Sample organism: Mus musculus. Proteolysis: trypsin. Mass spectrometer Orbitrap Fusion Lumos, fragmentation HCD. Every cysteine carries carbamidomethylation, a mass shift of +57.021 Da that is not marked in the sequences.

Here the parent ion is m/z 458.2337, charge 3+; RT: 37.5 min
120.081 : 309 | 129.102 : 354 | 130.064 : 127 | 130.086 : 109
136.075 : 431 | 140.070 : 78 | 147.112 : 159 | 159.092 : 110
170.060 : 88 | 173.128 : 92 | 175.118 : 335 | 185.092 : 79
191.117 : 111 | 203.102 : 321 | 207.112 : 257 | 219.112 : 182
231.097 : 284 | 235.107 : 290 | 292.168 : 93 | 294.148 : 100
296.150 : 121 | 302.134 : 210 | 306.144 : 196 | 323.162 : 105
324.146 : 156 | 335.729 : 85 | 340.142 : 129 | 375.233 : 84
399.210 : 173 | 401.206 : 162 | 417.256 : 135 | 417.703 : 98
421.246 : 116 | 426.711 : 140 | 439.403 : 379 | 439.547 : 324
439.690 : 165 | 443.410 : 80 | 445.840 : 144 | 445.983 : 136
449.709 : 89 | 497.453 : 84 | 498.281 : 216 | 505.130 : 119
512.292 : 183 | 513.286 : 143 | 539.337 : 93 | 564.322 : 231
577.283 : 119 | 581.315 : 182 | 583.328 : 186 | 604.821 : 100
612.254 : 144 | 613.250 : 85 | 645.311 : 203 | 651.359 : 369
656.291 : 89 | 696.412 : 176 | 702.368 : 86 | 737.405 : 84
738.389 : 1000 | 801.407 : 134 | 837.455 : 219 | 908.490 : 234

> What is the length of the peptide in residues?
The peptide is 11 residues long.

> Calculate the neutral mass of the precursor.
The calculation (m/z − 1.00728) × 3 returns 1371.679 Da.

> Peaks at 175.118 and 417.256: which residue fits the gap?
That is a gap of 242.138, so it matches lysine (K) with a diglycine remnant of ubiquitin (residue mass 242.138).

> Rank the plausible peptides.
TEAYAVSSFK(gg)R (prob. 99%)

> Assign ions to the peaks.
120.081 -> imm F; 136.075 -> imm Y; 175.118 -> y1+; 203.102 -> a2+; 231.097 -> b2+; 302.134 -> b3+; 306.144 -> internal-AYA; 417.256 -> y2+; 564.322 -> y3+; 651.359 -> y4+; 738.389 -> y5+; 837.455 -> y6+; 908.490 -> y7+

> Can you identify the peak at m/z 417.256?
The peak at m/z 417.256 is y2+: the last 2 residues (KR), charge 1+.

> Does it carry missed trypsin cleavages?
No missed sites.

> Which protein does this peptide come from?
Titin (Ttn, A2ASS6), residues 34280 to 34290.

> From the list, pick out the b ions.
b2 and b3.